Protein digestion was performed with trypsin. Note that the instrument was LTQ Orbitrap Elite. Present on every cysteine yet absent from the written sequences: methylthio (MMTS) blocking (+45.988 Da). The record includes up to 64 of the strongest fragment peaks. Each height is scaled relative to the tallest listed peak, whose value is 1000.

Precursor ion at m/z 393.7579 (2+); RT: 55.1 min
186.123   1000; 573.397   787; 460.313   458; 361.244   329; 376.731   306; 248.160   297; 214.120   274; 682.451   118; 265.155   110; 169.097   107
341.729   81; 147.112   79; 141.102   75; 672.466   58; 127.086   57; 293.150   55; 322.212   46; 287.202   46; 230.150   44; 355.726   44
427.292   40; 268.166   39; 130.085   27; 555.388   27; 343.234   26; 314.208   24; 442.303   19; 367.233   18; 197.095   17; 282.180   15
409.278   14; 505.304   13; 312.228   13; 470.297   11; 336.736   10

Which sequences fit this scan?
- NVIVLTK [0.99]

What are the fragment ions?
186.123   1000 a2; 573.397   787 y5; 460.313   458 y4; 361.244   329 y3; 376.731   306 ?; 248.160   297 y2; 214.120   274 b2; 682.451   118 ?; 265.155   110 ?; 169.097   107 ?
341.729   81 ?; 147.112   79 y1; 141.102   75 ?; 672.466   58 y6; 127.086   57 ?; 293.150   55 ?; 322.212   46 ?; 287.202   46 y5²⁺; 230.150   44 y2-H2O; 355.726   44 ?
427.292   40 int IVLT; 268.166   39 ?; 130.085   27 y1-NH3; 555.388   27 y5-H2O; 343.234   26 y3-H2O; 314.208   24 int VLT; 442.303   19 y4-H2O; 367.233   18 ?; 197.095   17 ?; 282.180   15 ?
409.278   14 ?; 505.304   13 ?; 312.228   13 int VIV; 470.297   11 ?; 336.736   10 y6²⁺